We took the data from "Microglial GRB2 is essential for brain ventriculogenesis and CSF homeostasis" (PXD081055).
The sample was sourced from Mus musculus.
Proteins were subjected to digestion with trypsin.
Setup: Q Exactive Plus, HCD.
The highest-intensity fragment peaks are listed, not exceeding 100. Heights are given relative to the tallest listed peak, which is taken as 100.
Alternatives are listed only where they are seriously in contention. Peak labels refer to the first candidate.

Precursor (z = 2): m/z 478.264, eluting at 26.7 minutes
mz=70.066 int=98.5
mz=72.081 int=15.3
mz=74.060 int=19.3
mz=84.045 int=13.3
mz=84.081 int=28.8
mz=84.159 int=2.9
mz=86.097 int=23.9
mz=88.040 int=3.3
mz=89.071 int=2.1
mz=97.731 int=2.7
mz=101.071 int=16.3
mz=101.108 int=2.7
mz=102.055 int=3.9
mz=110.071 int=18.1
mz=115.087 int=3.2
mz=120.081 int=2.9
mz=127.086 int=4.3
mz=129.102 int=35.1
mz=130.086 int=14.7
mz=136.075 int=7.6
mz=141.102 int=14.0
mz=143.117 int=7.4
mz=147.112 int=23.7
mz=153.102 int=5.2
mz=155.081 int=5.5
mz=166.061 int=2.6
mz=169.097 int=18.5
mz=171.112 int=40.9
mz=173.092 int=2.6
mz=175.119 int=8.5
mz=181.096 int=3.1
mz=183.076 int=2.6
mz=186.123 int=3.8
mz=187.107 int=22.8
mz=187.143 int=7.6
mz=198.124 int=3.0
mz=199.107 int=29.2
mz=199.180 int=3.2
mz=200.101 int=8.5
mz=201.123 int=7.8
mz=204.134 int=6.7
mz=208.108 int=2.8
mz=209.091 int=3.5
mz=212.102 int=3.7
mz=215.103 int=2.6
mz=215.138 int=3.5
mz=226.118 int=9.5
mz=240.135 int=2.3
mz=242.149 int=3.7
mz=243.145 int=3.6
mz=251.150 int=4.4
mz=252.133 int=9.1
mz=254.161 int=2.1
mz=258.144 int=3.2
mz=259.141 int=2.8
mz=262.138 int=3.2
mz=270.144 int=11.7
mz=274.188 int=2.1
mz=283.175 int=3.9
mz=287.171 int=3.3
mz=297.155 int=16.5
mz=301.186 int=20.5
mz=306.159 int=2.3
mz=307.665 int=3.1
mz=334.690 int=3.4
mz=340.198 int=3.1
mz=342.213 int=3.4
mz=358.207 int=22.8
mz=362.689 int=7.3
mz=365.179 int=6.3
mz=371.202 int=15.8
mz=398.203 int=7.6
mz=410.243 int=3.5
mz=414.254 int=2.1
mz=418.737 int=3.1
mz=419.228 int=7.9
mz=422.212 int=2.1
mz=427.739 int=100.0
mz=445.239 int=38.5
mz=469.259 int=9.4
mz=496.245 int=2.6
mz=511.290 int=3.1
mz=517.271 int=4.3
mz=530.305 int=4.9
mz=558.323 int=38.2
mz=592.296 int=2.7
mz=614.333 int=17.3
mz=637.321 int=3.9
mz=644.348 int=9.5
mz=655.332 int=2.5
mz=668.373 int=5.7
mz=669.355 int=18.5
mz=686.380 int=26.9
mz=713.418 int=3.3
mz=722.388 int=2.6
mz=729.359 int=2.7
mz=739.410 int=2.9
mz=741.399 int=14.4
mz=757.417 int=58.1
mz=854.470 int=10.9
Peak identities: 147.112 [y1 +K], 204.134 [y2 +G], 301.186 [y3 +P], 358.207 [y4 +G], 445.239 [y5 +S], 558.323 [y6 +L], 686.380 [y7 +Q], 757.417 [y8 +A], 854.470 [y9 +P], 427.739 [y9(2+)], 199.107 [b2 +TP], 270.144 [b3 +A], 398.203 [b4 +Q], 511.290 [b5 +L], 129.102 [y1-H2O], 130.086 [y1-NH3], 186.123 [y2-H2O], 187.107 [y2-NH3], 283.175 [y3-H2O], 340.198 [y4-H2O], 668.373 [y7-H2O], 669.355 [y7-NH3], 334.690 [y7-H2O(2+)], 739.410 [y8-H2O], 418.737 [y9-H2O(2+)], 419.228 [y9-NH3(2+)], 181.096 [b2-H2O], 252.133 [b3-H2O], 74.060 [a1], 171.112 [a2], 242.149 [a3], 469.259 [precursor-H2O(2+)], 127.086 [int(GP-CO)], 141.102 [int(PA-CO)], 155.081 [int(GP)], 169.097 [int(PA)], 200.101 [int(AQ)], 201.123 [int(LS)], 212.102 [int(GPG)], 240.135 [int(LSG-H2O)], 258.144 [int(LSG)], 297.155 [int(PAQ)], 70.066 [immonium P], 84.045 [immonium Q-NH3], 84.081 [immonium K-NH3], 86.097 [immonium L/I], 101.071 [immonium Q], 101.108 [immonium K]
Assignment: TPAQLSGPGK 99%
PTMs: none | Intensity explained: 77% | Bonds covered: 9 of 9 | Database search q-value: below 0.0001 | Protein match: Protein piccolo (Pclo, Q9QYX7) | Location: 374-383 | Neutral mass: 954.513 Da | Order taken from the database: none